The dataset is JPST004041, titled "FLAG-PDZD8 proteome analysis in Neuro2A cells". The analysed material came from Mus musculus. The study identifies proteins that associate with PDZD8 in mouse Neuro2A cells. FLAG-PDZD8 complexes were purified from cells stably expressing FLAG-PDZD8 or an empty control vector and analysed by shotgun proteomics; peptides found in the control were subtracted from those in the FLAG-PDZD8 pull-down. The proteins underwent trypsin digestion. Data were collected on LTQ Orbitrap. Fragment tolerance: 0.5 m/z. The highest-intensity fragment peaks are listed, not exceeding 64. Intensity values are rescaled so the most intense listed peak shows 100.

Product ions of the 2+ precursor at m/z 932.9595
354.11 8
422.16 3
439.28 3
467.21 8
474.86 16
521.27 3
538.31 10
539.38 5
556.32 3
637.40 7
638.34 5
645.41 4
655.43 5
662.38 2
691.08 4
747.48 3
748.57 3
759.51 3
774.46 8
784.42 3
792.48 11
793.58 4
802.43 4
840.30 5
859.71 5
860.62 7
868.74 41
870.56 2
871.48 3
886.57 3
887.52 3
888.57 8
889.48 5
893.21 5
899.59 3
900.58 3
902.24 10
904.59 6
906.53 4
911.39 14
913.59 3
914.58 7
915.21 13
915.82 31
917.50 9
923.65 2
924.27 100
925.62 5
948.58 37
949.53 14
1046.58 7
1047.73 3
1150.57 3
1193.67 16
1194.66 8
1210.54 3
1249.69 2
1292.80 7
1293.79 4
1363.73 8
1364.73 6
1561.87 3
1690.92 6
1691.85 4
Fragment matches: 354.11 = b4-H2O | 467.21 = b5-H2O | 474.86 = y8++ | 538.31 = b6-H2O | 556.32 = b6 | 637.40 = b7-H2O | 645.41 = y5-NH3 | 662.38 = y5 | 691.08 = y12++ | 747.48 = y13++ | 759.51 = y6-NH3 | 774.46 = a8 | 784.42 = b8-H2O | 802.43 = b8 | 868.74 = y16++ | 899.59 = b9-H2O | 917.50 = b9 | 924.27 = prec-H2O++ | 948.58 = y8 | 949.53 = y8 isotope | 1046.58 = y9-NH3 | 1047.73 = y9-NH3 isotope | 1193.67 = y10-NH3 | 1194.66 = y10-NH3 isotope | 1210.54 = y10 | 1363.73 = y12-NH3 | 1364.73 = y12-NH3 isotope | 1561.87 = b15 | 1690.92 = b16 | 1691.85 = b16 isotope
Ranking:
1. EGGQIAVFDATNTTRER, probability 99%
Chemical formula: C77H125N25O29; Theoretical neutral mass: 1863.9075 Da; Explained intensity: 63%; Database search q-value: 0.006; Source protein: 6-phosphofructo-2-kinase/fructose-2, 6-biphosphatase 3 splice variant 2 (Pfkfb3, A7UAK5); Species: Mus musculus